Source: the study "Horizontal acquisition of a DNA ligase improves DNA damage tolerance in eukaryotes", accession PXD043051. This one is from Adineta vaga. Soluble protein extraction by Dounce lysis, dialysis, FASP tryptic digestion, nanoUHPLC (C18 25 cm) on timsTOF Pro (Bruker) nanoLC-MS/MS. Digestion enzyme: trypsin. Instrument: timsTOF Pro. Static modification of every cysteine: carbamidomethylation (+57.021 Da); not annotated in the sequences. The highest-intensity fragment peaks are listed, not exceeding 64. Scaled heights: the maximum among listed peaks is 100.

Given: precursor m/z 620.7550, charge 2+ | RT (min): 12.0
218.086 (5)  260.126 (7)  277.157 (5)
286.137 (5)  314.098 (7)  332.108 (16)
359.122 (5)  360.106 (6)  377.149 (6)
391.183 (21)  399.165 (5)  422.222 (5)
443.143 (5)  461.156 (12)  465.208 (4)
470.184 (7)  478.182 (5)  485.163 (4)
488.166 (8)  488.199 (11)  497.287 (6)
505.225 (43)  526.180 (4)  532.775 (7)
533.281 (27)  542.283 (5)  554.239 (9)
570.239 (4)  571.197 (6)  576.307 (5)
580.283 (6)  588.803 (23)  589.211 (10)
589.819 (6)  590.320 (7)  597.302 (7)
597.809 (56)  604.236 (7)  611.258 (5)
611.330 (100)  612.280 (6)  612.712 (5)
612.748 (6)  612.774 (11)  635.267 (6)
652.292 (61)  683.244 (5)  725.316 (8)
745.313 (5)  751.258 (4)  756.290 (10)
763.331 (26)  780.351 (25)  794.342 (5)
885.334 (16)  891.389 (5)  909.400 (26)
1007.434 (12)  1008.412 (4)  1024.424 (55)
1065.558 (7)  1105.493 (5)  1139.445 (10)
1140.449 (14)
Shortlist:
1) TDDEQFNDEK (prob. 99%)
PTMs: none
Monoisotopic mass: 1239.4891 Da
Error: +5.1 ppm
Share of listed intensity explained: 47%
Backbone bonds with an ion: 7 of 9
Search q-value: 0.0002
Ions assigned: 314.098 b3-18 | 332.108 b3 | 359.122 internal NDE | 360.106 internal DDE | 377.149 internal FND | 391.183 y3 | 443.143 b4-18 | 461.156 b4 | 488.166 internal DDEQ | 488.199 y4-17 | 505.225 y4 | 570.239 y9^2 | 571.197 b5-18 | 589.211 b5 | 635.267 y5-17 | 652.292 y5 | 763.331 y6-17 | 780.351 y6 | 891.389 y7-18 | 909.400 y7 | 1024.424 y8 | 1139.445 y9 | 1140.449 y9 iso1